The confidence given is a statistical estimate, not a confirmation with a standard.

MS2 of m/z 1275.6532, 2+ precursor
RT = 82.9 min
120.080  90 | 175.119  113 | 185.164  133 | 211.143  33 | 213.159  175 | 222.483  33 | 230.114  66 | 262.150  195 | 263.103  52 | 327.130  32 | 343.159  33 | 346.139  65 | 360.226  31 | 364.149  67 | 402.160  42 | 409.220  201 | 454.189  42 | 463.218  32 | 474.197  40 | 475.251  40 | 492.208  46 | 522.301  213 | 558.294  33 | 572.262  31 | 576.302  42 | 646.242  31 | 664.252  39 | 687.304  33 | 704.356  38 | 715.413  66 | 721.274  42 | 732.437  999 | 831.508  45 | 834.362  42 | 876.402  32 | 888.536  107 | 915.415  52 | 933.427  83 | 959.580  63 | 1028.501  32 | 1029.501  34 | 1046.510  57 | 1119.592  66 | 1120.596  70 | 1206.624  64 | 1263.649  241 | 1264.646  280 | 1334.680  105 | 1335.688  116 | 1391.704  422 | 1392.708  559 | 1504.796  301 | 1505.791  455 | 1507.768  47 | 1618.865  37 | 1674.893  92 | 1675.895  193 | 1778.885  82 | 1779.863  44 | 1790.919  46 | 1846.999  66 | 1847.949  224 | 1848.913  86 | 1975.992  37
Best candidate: IVFDTQGDGILGAGSC[+57.0215]AGVPILFSR - 99%
PTMs: carbamidomethylation on C16; Formula: C113H180N30O35S; Calculated mass: 2549.2948 Da; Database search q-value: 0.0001; Species: Mus musculus; Precursor neutral mass: 2549.292 Da; Order not fixed by the main ion series: I1-V2, G7-D8, C16-A17, P20-I21
Peak assignments: y1+ at 175.119, y2+ at 262.150, y3+ at 409.220, y4+ at 522.301, y6+ at 732.437, y7+ at 831.508, y8+ at 888.536, y10+ at 1119.592, y11+ at 1206.624, y12+ at 1263.649, y13+ at 1334.680, y14+ at 1391.704, y15+ at 1504.796, y17+ at 1674.893, b2+ at 213.159, b3+ at 360.226, b4+ at 475.251, b5+ at 576.302, b6+ at 704.356, b8+ at 876.402, b9+ at 933.427, b10+ at 1046.510, y6-NH3+ at 715.413, b5-H2O+ at 558.294, b9-H2O+ at 915.415, b10-H2O+ at 1028.501, a2+ at 185.164, internal-PI at 211.143, internal-TQ at 230.114, internal-FD at 263.103, internal-GDGI at 343.159, internal-FDT-H2O at 346.139, internal-FDT at 364.149, internal-DTQG at 402.160, internal-VFDT at 463.218, internal-FDTQ at 492.208, imm F at 120.080, b10-H2O+ isotope at 1029.501, y10+ isotope at 1120.596, y12+ isotope at 1264.646, y13+ isotope at 1335.688, y14+ isotope at 1392.708, y15+ isotope at 1505.791

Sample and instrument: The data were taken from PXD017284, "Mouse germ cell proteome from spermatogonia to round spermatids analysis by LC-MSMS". The sample originates from Mus musculus. The sample: material: male germ cells; fraction: fraction 5. Protein digestion was performed with trypsin. Instrument used: Q Exactive HF. Fragmentation used: HCD.